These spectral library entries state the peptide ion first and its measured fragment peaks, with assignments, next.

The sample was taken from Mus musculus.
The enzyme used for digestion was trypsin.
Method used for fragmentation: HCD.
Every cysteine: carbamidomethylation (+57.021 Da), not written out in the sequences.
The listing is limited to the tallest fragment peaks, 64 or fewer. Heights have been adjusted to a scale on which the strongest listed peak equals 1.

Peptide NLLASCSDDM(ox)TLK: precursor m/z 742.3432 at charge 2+
ion 110.0717: 0.093
ion 120.0809: 0.056
ion 127.0549: 0.040
ion 129.1018: 0.142 [y1-H2O+]
ion 130.0862: 0.094 [y1-NH3+]
ion 141.1026: 0.056
ion 147.1127: 0.209 [y1+]
ion 149.0440: 0.045
ion 155.1191: 0.057
ion 157.1336: 0.068 [int(LA-CO)]
ion 183.1131: 0.096
ion 185.1280: 0.061 [int(LA)]
ion 200.1392: 1.000 [a2+]
ion 203.1192: 0.039
ion 228.1340: 0.693 [b2+]
ion 237.1356: 0.035
ion 245.1283: 0.041
ion 247.1447: 0.117
ion 248.0727: 0.037
ion 255.1108: 0.038
ion 260.1978: 0.085 [y2+]
ion 273.1228: 0.037
ion 282.1814: 0.057
ion 299.0624: 0.094
ion 313.2237: 0.042 [a3+]
ion 323.2111: 0.062 [b3-H2O+]
ion 324.1906: 0.055 [b3-NH3+]
ion 341.2186: 0.476 [b3+]
ion 359.0275: 0.051
ion 412.2599: 0.052 [b4+]
ion 444.2797: 0.047 [y4-CH4SO+]
ion 471.2102: 0.040
ion 508.2818: 0.088 [y4+]
ion 539.2536: 0.042
ion 559.3082: 0.037 [y5-CH4SO+]
ion 565.1543: 0.037
ion 577.7808: 0.037
ion 623.3047: 0.079 [y5+]
ion 720.8635: 0.076
ion 761.3705: 0.088 [y7-CH4SO+]
ion 766.3825: 0.042
ion 825.3712: 0.157 [y7+]
ion 888.4865: 0.038
ion 921.3952: 0.067 [y8-CH4SO+]
ion 934.3812: 0.036
ion 941.4037: 0.051
ion 985.3931: 0.171 [y8+]
ion 996.4697: 0.038
ion 1008.4248: 0.287 [y9-CH4SO+]
ion 1023.5580: 0.046
ion 1025.5425: 0.043
ion 1040.4678: 0.041
ion 1061.4677: 0.065
ion 1062.4561: 0.049
ion 1065.5221: 0.145
ion 1072.4243: 0.389 [y9+]
ion 1079.4645: 0.360 [y10-CH4SO+]
ion 1082.5588: 0.099
ion 1125.4628: 0.058 [y10-H2O+]
ion 1143.4656: 0.496 [y10+]
ion 1181.5157: 0.040
ion 1192.5559: 0.185 [y11-CH4SO+]
ion 1225.5684: 0.037
ion 1256.5458: 0.167 [y11+]
Certainty: 0.99

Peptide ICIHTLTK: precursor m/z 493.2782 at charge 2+
ion 110.0711: 0.360 [immonium H]
ion 112.0759: 0.100
ion 129.1021: 0.473 [y1-H2O+]
ion 130.0861: 0.944 [y1-NH3+]
ion 131.1178: 0.527
ion 133.0432: 0.123 [immonium C(cam)]
ion 143.1182: 0.075
ion 146.0602: 0.110
ion 147.1127: 0.502 [y1+]
ion 157.0972: 0.167
ion 157.1334: 0.212
ion 175.1073: 0.415
ion 185.0918: 0.167
ion 187.1442: 0.290 [int(TL-CO)]
ion 199.1803: 0.334
ion 203.1022: 0.308
ion 215.1390: 0.113 [int(TL)]
ion 218.1493: 0.238
ion 221.1031: 0.087 [int(HT-H2O)]
ion 226.1560: 0.073
ion 230.1501: 0.101 [y2-H2O+]
ion 239.1140: 0.221 [int(HT)]
ion 246.1270: 0.403 [a2+]
ion 248.1598: 0.313 [y2+]
ion 251.1498: 0.162 [int(IH)]
ion 257.0952: 0.178
ion 261.1342: 0.070
ion 274.1214: 0.656 [b2+]
ion 298.1761: 0.113
ion 300.1805: 0.086 [y5++]
ion 313.1588: 0.077 [b5++]
ion 334.1876: 0.099 [int(IHT-H2O)]
ion 352.1969: 0.278 [int(IHT)]
ion 361.2460: 0.159 [y3+]
ion 404.2159: 0.078
ion 411.1821: 0.187 [int(CIH)]
ion 414.6949: 0.198
ion 427.7325: 0.160 [y7-H2O++]
ion 428.2236: 0.134 [y7-NH3++]
ion 435.2368: 0.081
ion 436.7361: 0.586 [y7++]
ion 442.2012: 0.155
ion 453.2440: 0.087 [int(HTLT)]
ion 462.2910: 0.450 [y4+]
ion 475.2633: 0.083
ion 505.2618: 0.193
ion 512.2245: 0.238 [int(CIHT)]
ion 548.3178: 0.085
ion 581.3446: 0.200 [y5-H2O+]
ion 597.3169: 0.071 [a5+]
ion 599.3508: 0.666 [y5+]
ion 607.3003: 0.255 [b5-H2O+]
ion 611.2408: 0.103
ion 625.3151: 0.254 [b5+]
ion 642.3224: 0.136
ion 694.4359: 0.132
ion 708.3558: 0.134
ion 712.4346: 0.867 [y6+]
ion 713.3629: 0.114
ion 720.3905: 0.095 [b6-H2O+]
ion 726.3614: 0.128
ion 828.3848: 0.397
ion 854.4571: 0.179 [y7-H2O+]
ion 872.4655: 1.000 [y7+]
Certainty: 0.99